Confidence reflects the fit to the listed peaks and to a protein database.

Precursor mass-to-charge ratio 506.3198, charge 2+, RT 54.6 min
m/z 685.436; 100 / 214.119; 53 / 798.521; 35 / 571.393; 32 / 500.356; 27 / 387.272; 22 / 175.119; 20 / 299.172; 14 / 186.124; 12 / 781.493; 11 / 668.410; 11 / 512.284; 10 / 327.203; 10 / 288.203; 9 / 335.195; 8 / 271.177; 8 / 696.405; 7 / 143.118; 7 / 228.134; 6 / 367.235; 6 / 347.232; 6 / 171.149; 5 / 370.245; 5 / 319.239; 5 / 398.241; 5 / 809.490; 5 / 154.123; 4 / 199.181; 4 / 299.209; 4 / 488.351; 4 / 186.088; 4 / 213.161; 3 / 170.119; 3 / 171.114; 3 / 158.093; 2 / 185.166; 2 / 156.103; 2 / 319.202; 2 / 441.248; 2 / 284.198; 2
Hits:
  [+43.0058]-GLLNAIVIR [fairly high]
Modified residues: carbamylation on the N-terminus | Molecular formula: C45H82N14O12 | Theoretical neutral mass: 1010.6237 Da | Matched intensity: 85% | Backbone bonds with an ion: 7 of 8 | Taxon: Mus musculus | Residues whose order the peaks leave open: G1-L2
Peak identities: 175.119 = y1; 288.203 = y2; 387.272 = y3; 500.356 = y4; 571.393 = y5; 685.436 = y6; 798.521 = y7; 214.119 = b2; 327.203 = b3; 441.248 = b4; 512.284 = b5; 158.093 = y1-NH3; 271.177 = y2-NH3; 370.245 = y3-NH3; 668.410 = y6-NH3; 781.493 = y7-NH3; 186.124 = a2; 299.209 = a3; 185.166 = int. IV-CO; 186.088 = int. NA; 213.161 = int. IV; 228.134 = int. LN; 284.198 = int. AIV; 299.172 = int. LNA; 398.241 = int. NAIV

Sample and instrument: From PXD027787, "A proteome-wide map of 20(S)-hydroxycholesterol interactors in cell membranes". The sample is from Mus musculus. Experimental condition: strain: NIH3T3; material: cell lysate; extract: biotinylated 20(S)-hydroxycholesterol probe pulldown. The proteins had been digested by trypsin. Fragmented using HCD.